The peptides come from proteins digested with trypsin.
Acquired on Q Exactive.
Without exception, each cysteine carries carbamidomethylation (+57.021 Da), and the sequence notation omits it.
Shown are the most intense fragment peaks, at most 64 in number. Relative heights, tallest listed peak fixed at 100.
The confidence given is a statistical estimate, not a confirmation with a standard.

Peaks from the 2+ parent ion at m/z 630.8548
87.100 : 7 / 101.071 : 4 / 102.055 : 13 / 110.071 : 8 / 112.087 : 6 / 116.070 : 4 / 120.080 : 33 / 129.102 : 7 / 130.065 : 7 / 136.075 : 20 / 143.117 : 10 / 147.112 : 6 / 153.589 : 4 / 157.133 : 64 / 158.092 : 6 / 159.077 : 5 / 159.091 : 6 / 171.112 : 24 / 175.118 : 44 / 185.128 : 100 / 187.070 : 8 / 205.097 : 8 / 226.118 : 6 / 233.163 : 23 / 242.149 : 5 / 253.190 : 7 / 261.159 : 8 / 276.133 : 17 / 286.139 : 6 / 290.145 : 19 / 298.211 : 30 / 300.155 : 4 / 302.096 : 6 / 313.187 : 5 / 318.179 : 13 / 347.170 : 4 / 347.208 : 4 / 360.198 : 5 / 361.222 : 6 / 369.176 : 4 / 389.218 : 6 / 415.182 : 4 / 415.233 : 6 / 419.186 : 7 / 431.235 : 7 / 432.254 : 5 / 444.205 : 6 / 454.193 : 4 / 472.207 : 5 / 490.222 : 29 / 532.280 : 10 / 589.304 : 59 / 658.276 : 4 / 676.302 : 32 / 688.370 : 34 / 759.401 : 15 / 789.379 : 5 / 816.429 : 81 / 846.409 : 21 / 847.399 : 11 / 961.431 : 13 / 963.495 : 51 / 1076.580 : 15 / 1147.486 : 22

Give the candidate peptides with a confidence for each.
AILFGAVGTAGQR
Confidence: 99%

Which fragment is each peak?
101.071 is imm Q | 112.087 is imm R-NH3 | 120.080 is imm F | 157.133 is a2 | 158.092 is y1-NH3 | 159.077 is internal GT | 175.118 is y1 | 185.128 is b2 | 205.097 is internal FG | 233.163 is internal LF-CO | 261.159 is internal LF | 276.133 is internal FGA | 298.211 is b3 | 318.179 is internal LFG | 360.198 is y3 | 389.218 is internal LFGA | 431.235 is y4 | 532.280 is y5 | 589.304 is y6 | 688.370 is y7 | 759.401 is y8 | 816.429 is y9 | 963.495 is y10 | 1076.580 is y11
Likely also present: IGEDGLWAEDR (2+, m/z 630.79): 171.112 is b2 | 290.145 is y2 | 300.155 is b3 | 415.182 is b4 | 419.186 is y3 | 490.222 is y4 | 676.302 is y5 | 846.409 is y7 | 961.431 is y8